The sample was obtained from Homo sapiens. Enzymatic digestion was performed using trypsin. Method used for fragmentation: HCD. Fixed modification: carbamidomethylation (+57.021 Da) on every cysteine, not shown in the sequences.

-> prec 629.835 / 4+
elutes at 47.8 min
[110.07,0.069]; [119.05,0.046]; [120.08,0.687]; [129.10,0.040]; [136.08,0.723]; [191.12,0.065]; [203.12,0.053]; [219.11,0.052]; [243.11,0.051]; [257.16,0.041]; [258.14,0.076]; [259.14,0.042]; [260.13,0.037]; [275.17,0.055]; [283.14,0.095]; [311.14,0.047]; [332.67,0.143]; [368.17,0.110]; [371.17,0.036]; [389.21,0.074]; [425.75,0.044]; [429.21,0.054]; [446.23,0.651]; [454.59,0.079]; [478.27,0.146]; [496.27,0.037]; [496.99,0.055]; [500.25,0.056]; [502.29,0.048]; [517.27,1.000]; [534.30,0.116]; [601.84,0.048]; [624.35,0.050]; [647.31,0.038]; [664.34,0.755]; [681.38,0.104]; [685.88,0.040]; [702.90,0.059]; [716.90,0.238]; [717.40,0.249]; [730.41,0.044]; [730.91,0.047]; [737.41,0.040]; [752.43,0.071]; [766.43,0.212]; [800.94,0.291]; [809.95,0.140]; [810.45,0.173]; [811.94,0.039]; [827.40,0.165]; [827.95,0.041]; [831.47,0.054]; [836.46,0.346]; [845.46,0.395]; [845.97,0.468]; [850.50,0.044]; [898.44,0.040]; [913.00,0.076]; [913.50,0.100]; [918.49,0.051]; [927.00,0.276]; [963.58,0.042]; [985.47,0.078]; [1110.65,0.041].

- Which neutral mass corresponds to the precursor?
  From (m/z − 1.00728) × 4 we get 2515.311 Da.

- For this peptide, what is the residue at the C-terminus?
  Lysine (K).

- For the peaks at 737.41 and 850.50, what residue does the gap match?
  The residue mass of leucine or isoleucine (L/I) is 113.08, which matches the gap of 113.09.

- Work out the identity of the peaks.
  275.17 = y2 +QK; 389.21 = y3 +N; 446.23 = y4 +G; 517.27 = y5 +A; 259.14 = y5²⁺; 664.34 = y6 +F; 332.67 = y6²⁺; 827.40 = y7 +Y; 898.44 = y8 +A; 985.47 = y9 +S; 368.17 = b3 +VMH; 496.27 = b4 +K; 737.41 = b6 +QL; 850.50 = b7 +L; 425.75 = b7²⁺; 963.58 = b8 +L; 1110.65 = b9 +F; 624.35 = b10²⁺ +H; 681.38 = b11²⁺ +N; 454.59 = b11³⁺; 716.90 = b12²⁺ +A; 478.27 = b12³⁺; 766.43 = b13²⁺ +V; 809.95 = b14²⁺ +S; 845.46 = b15²⁺ +A; 927.00 = b16²⁺ +Y; 129.10 = y1-H2O; 257.16 = y2-H2O; 258.14 = y2-NH3; 429.21 = y4-NH3; 500.25 = y5-NH3; 647.31 = y6-NH3; 800.94 = b14-H2O²⁺; 836.46 = b15-H2O²⁺; 918.49 = b16-NH3²⁺; 203.12 = a2; 191.12 = internal FA-CO; 219.11 = internal FA; 243.11 = internal NQ; 283.14 = internal YF-CO; 311.14 = internal YF; 371.17 = internal AGNQ; 110.07 = H immonium; 120.08 = F immonium; 136.08 = Y immonium; 717.40 = b12²⁺ isotope; 810.45 = b14²⁺ isotope; 845.97 = b15²⁺ isotope

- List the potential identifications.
  VMHKQLLLFHNAVSAYFAGNQK
How sure: near certain
Lower-ranked matches: none found

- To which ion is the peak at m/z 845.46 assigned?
  m/z 845.46 is b15²⁺: the first 15 residues (VMHKQLLLFHNAVSA), charge 2+.

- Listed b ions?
  b3, b4, b6, b7, b8, b9, b10, b11, b12, b13, b14, b15 and b16.

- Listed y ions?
  y2, y3, y4, y5, y6, y7, y8 and y9.